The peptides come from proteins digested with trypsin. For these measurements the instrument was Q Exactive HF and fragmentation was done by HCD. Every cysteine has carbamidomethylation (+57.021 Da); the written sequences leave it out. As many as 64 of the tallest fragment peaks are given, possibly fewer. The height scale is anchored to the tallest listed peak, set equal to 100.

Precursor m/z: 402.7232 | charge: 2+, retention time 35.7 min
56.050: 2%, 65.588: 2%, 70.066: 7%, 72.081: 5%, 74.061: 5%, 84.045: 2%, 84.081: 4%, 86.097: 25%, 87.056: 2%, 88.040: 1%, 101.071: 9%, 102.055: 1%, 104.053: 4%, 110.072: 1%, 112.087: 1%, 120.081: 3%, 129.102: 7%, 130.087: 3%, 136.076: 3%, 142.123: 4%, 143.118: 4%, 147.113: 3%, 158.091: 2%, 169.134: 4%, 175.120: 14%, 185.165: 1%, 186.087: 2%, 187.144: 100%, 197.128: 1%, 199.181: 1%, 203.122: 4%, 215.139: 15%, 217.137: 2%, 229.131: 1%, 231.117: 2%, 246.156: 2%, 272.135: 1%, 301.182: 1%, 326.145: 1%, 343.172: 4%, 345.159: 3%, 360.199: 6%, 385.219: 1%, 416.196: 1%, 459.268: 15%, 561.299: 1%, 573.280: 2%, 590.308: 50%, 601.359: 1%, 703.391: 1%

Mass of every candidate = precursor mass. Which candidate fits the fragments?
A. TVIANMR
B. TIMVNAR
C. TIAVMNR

Candidate B: TIMVNAR. Matched b and y ions: 2 for A, 7 for B and 4 for C.

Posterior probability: 0.99
Assignments: {"V immonium": 72.081, "a1": 74.061, "L/I immonium": 86.097, "N immonium": 87.056, "M immonium": 104.053, "R-NH3 immonium": 112.087, "y1-NH3": 158.091, "y1": 175.120, "int(NA)": 186.087, "a2": 187.144, "b2-H2O": 197.128, "int(MV-CO)": 203.122, "b2": 215.139, "y2-NH3": 229.131, "int(MV)": 231.117, "y2": 246.156, "y3-NH3": 343.172, "int(MVN)": 345.159, "y3": 360.199, "int(MVNA)": 416.196, "y4": 459.268, "y5-NH3": 573.280, "y5": 590.308, "y6": 703.391}